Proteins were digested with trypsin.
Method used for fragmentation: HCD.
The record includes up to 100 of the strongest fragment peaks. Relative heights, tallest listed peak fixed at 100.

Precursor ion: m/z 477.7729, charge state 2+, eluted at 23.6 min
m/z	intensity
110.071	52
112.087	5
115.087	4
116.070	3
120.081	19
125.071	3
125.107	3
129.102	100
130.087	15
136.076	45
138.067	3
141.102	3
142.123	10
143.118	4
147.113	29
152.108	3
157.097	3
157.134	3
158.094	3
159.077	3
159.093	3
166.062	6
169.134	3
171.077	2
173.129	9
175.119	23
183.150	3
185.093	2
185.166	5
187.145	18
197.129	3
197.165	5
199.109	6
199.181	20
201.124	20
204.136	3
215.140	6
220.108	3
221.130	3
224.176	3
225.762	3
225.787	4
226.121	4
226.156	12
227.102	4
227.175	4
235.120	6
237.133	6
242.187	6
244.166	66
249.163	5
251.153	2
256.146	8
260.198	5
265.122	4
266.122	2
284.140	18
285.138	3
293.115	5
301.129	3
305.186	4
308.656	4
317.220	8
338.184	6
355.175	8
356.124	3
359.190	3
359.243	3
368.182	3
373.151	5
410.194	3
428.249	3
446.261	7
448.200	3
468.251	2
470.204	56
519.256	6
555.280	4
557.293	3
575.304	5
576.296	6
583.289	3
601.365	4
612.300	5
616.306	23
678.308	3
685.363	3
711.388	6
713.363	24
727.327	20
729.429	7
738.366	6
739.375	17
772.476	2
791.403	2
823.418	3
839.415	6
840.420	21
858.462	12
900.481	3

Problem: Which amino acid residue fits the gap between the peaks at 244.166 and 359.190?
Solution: A difference of 115.024 is observed; it matches aspartate (D), residue mass 115.027.

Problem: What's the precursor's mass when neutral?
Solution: It is 953.531 Da, since (m/z − 1.00728) × 2 gives that value.

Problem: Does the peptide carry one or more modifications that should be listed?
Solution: Negative.

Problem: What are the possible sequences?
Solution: KLPWADPK
Reliability: very likely
Lower-ranked matches: -

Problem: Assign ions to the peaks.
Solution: 129.102 y1-H2O; 130.087 y1-NH3; 147.113 y1; 159.093 Imm-W; 224.176 b2-H2O; 226.156 y2-H2O; 242.187 b2; 244.166 y2; 308.656 y5++; 359.190 y3; 616.306 y5; 711.388 b6; 713.363 y6; 791.403 b7-NH3

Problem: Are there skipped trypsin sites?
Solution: No cut occurred after K1, so the count is 1.

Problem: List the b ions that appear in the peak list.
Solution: b2 and b6.

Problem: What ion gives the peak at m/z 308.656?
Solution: m/z 308.656 is y5++: the last 5 residues (WADPK), charge 2+.